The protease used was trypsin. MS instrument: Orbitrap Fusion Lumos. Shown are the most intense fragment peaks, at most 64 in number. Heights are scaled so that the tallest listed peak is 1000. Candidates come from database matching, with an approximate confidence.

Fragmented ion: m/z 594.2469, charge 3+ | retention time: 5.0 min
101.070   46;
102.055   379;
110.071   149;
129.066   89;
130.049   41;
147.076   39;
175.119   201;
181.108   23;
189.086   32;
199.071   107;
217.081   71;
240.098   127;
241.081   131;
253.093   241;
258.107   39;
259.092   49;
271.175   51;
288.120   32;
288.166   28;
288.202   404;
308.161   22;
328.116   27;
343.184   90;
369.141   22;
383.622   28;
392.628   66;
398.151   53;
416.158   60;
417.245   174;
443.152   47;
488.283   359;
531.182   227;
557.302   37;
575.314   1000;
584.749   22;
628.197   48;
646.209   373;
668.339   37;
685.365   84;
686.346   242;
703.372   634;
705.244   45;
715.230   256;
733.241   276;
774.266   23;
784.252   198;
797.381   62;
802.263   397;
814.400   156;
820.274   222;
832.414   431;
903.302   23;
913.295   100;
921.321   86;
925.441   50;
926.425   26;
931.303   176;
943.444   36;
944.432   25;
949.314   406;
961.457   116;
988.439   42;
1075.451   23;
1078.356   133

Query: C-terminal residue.
The residue is arginine (R).

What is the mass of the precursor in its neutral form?
1779.719 Da, the result of (m/z minus 1.00728) times 3.

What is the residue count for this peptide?
A total of 15 residues.

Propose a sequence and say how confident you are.
HDYDDSSEEQSAEIR
Match confidence: firm, 99%
Other contenders: nothing close

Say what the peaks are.
y5 (575.314); y6 (703.372); y7 (832.414); b8 (949.314); y2 (288.202); b7-H2O (802.263); immonium E (102.055); b5 (646.209); y4 (488.283); b6 (733.241); b6-H2O (715.230); y6-NH3 (686.346); b2 (253.093); b4 (531.182); b7 (820.274); y1 (175.119); b8-H2O (931.303); y3 (417.245); y7-H2O (814.400); immonium H (110.071); b9 (1078.356); internal-EE-H2O (241.081); internal-EQ-H2O (240.098); y8 (961.457); internal-SE-H2O (199.071); y6-H2O^2+ (343.184); a8 (921.321); y6-H2O (685.365); internal-SE (217.081); b3 (416.158); y2-NH3 (271.175); internal-EE (259.092); b5-H2O (628.197); immonium Q (101.070); a6 (705.244); internal-EQ (258.107); y5-H2O (557.302); y8-H2O (943.444); internal-SE-CO (189.086); internal-SAE (288.120); y8-NH3 (944.432)

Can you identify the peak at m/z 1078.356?
m/z 1078.356 is identified as b9, representing the first 9 residues (HDYDDSSEE), charge 1+.

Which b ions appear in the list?
b2, b3, b4, b5, b6, b7, b8 and b9.